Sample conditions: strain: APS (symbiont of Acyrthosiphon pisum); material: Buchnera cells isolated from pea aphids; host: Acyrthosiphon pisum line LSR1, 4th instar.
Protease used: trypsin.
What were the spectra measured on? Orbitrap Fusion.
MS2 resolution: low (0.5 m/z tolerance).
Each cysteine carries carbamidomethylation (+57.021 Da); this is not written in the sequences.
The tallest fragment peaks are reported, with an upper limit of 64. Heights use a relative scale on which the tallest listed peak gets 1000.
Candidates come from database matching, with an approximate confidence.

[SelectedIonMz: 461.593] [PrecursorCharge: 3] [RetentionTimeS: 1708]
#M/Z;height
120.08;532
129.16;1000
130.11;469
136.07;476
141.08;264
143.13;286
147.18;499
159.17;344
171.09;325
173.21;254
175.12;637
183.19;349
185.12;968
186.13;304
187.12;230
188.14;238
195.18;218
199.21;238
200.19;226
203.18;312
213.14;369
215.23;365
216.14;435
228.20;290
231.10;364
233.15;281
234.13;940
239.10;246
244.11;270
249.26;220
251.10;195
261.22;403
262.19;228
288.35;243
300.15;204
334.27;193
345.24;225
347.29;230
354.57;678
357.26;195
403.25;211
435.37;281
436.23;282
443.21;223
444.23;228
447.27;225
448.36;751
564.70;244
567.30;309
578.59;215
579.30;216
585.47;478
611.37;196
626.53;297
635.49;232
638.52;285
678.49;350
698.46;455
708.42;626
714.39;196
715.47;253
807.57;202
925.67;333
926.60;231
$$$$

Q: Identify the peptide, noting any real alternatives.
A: {"INTENLIHTISK": "99%"}

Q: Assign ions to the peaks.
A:
129.16,y_1-18
147.18,y_1
228.20,b_2
234.13,y_2
334.27,b_6-18^2+
347.29,y_3
448.36,y_4
578.59,y_10^2+
585.47,y_5
626.53,y_11-18^2+
635.49,y_11^2+
698.46,y_6
925.67,y_8
926.60,y_8 iso1

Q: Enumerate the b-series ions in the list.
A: b2.

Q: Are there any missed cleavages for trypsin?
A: Count: 0.

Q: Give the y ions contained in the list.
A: y1, y2, y3, y4, y5, y6, y8, y10 and y11.

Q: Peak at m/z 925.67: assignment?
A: m/z 925.67 corresponds to y_8, i.e. the last 8 residues (NLIHTISK), charge 1+.